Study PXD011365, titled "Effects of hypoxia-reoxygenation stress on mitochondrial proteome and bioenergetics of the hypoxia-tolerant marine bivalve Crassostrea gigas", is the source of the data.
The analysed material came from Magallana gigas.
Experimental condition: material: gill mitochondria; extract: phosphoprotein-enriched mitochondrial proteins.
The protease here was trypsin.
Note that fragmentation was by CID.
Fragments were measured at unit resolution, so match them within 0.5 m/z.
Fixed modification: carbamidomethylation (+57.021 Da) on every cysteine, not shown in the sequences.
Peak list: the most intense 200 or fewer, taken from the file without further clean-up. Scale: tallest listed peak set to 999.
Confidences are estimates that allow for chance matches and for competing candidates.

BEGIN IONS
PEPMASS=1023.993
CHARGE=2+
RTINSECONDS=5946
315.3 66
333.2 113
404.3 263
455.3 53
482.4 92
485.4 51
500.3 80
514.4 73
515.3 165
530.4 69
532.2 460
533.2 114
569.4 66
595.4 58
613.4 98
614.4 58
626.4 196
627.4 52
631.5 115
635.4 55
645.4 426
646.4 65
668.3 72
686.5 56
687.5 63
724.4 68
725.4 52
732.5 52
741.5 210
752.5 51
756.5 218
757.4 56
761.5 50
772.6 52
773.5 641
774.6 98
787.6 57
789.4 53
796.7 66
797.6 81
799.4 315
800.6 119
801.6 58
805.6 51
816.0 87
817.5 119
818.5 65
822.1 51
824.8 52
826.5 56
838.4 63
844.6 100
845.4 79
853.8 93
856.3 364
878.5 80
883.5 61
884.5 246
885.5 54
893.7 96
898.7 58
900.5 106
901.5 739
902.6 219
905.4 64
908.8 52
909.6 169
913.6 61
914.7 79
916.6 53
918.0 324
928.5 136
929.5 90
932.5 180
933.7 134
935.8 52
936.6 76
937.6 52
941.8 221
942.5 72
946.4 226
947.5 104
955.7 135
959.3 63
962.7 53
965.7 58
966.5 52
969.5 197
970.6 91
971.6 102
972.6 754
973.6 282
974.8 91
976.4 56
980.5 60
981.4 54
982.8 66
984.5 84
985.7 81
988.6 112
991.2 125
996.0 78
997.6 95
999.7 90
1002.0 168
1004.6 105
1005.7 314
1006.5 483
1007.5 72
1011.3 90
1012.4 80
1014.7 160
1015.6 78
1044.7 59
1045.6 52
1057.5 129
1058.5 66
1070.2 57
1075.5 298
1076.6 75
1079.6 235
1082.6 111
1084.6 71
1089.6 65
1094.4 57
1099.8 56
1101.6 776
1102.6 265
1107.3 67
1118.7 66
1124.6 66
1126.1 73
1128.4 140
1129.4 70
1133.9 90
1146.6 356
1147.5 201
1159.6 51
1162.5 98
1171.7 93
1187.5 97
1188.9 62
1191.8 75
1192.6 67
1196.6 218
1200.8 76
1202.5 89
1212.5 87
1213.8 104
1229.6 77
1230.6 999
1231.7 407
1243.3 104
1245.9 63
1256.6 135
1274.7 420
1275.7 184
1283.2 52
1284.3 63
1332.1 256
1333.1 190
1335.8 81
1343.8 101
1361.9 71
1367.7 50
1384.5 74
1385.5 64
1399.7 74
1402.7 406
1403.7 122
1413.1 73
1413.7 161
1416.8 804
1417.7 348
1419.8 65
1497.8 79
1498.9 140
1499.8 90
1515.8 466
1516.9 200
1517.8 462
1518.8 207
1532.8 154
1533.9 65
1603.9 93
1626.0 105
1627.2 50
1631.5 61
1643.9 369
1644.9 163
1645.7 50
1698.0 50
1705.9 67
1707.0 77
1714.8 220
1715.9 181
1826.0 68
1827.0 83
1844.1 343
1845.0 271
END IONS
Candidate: VLEGMTWEEAQQLQAEGK
Match confidence: 0.99
Not ruled out: none
PTMs: none
Formula: C88H139N23O31S
Intensity explained: 55%
From protein: Class II aldolase/adducin N-terminal domain-containing protein (A0A8W8IMS4)
Location: 510-527
Taxon: Magallana gigas
Observed mass: 2045.971 Da
Order not fixed by the main ion series: V1-L2, G4-M5, E16-K18
Peak assignments:
| m/z | ion |
|---|---|
| 333.2 | y3 |
| 404.3 | y4 |
| 532.2 | y5 |
| 645.4 | y6 |
| 773.5 | y7 |
| 901.5 | y8 |
| 972.6 | y9 |
| 1101.6 | y10 |
| 1230.6 | y11 |
| 1416.8 | y12 |
| 1517.8 | y13 |
| 1705.9 | y15 |
| 918.0 | y16 2+ |
| 530.4 | b5 |
| 631.5 | b6 |
| 817.5 | b7 |
| 946.4 | b8 |
| 1075.5 | b9 |
| 1146.6 | b10 |
| 1274.7 | b11 |
| 1402.7 | b12 |
| 1515.8 | b13 |
| 1643.9 | b14 |
| 1714.8 | b15 |
| 315.3 | y3-H2O |
| 514.4 | y5-H2O |
| 515.3 | y5-NH3 |
| 756.5 | y7-NH3 |
| 884.5 | y8-NH3 |
| 1084.6 | y10-NH3 |
| 1399.7 | y12-NH3 |
| 613.4 | b6-H2O |
| 799.4 | b7-H2O |
| 928.5 | b8-H2O |
| 1057.5 | b9-H2O |
| 1256.6 | b11-H2O |
| 1497.8 | b13-H2O |
| 1498.9 | b13-NH3 |
| 1698.0 | b15-NH3 |
| 1826.0 | b16-H2O |
| 789.4 | a7 |
| 533.2 | y5 13C |
| 646.4 | y6 13C |
| 757.4 | y7-NH3 13C |
| 774.6 | y7 13C |
| 800.6 | b7-H2O 13C |
| 818.5 | b7 13C |
| 885.5 | y8-NH3 13C |
| 902.6 | y8 13C |
| 929.5 | b8-H2O 13C |
| 947.5 | b8 13C |
| 973.6 | y9 13C |
| 1058.5 | b9-H2O 13C |
| 1076.6 | b9 13C |
| 1102.6 | y10 13C |
| 1147.5 | b10 13C |
| 1231.7 | y11 13C |
| 1275.7 | b11 13C |
| 1403.7 | b12 13C |
| 1417.7 | y12 13C |
| 1516.9 | b13 13C |
| 1518.8 | y13 13C |
| 1644.9 | b14 13C |
| 1707.0 | y15 13C |
| 1715.9 | b15 13C |
| 1827.0 | b16-H2O 13C |